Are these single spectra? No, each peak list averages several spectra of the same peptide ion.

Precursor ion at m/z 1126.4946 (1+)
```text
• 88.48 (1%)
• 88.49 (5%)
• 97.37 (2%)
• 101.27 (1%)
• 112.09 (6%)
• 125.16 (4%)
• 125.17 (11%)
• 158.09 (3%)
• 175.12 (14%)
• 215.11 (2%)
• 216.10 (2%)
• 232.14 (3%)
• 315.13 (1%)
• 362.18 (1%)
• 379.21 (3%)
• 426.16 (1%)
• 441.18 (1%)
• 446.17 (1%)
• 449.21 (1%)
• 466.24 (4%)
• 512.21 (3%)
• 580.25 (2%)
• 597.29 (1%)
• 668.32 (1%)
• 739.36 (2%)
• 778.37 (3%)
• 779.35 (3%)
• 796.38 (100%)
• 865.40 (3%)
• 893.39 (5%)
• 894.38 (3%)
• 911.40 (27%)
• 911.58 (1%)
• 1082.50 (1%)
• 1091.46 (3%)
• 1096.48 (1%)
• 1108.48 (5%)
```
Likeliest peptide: SQN(+0.98)GAAMSFGR 0.99
PTMs: deamidation on N3 | Chemical formula: C45H71N15O17S | Bond coverage: 9 of 10 | Protein: Formate acetyltransferase 1 (pflB, P09373) | Residues: 269-279 | Species: Escherichia coli
Labelled peaks:
immonium R-NH3	112.09
y1	175.12
b2	216.10
y2	232.14
internal-N(+0.98)GAA	315.13
y3	379.21
b5-H2O	441.18
y4	466.24
b6-H2O	512.21
y5-NH3	580.25
y5	597.29
y6	668.32
y7	739.36
y8-H2O	778.37
y8-NH3	779.35
y8	796.38
y9-H2O	893.39
y9-NH3	894.38
y9	911.40
prec-H2O	1108.48

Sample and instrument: Organism of origin: Escherichia coli. Fragmentation type: HCD.